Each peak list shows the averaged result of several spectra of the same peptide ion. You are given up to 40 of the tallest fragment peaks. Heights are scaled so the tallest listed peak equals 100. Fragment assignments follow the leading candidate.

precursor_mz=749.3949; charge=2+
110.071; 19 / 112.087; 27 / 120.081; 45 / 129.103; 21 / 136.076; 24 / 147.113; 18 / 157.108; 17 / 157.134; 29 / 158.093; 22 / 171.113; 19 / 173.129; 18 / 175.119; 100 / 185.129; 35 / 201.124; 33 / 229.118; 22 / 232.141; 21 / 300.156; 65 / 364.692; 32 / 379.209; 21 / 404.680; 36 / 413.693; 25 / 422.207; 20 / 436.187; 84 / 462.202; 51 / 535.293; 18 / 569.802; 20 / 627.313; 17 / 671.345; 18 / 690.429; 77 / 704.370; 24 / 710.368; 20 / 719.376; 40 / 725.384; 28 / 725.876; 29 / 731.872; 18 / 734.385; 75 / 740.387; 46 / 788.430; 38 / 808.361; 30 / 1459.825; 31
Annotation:
112.09 → immonium R-NH3
120.08 → immonium F
157.11 → y1-H2O
158.09 → y1-NH3
171.11 → b2
175.12 → y1
232.14 → y2
379.21 → y3
413.69 → y7-NH3^2
422.21 → y7^2
535.29 → y9^2
569.80 → y10-H2O^2
627.31 → y11-NH3^2
690.43 → y6
740.39 → p-H2O^2
808.36 → b8
Match: LGGNSLLDLVVFGR and a potassium ion in place of a proton (+37.956 Da), position not fixed by the fragments 99%

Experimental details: In terms of species, the sample is from Escherichia coli. The spectra were recorded with HCD fragmentation.